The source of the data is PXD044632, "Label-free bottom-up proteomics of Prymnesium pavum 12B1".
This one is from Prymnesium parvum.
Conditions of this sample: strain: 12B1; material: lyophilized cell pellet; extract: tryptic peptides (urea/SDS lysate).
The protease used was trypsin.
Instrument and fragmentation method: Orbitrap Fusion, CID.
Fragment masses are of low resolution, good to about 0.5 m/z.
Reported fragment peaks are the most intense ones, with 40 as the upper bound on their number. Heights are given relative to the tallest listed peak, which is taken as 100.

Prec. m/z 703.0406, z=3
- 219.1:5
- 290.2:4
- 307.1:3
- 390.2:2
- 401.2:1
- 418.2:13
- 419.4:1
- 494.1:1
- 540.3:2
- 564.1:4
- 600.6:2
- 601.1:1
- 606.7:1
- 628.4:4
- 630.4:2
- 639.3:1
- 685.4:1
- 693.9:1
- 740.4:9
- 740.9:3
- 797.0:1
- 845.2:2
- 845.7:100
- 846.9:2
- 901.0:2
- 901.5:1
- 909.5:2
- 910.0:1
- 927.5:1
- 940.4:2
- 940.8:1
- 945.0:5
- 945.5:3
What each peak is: 740.4 y14^2+ | 845.7 y16^2+ | 564.1 y16^3+ | 945.0 y18^2+ | 219.1 b2 | 290.2 b3 | 418.2 b4 | 628.4 b6 | 419.4 b4 isotope
Suggested sequence: FAAQPIPENAKPGLNPEVSK (90%)
Precursor error: -5.2 ppm
Share of listed intensity explained: 79%
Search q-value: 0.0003
Protein match: Proteasome activator PA28 C-terminal domain-containing protein (AB1Y20_011369, A0AB34IMN9)
Observed mass: 2106.100 Da
Order not fixed by the main ion series: F1-A2, P5-I6, P7-K20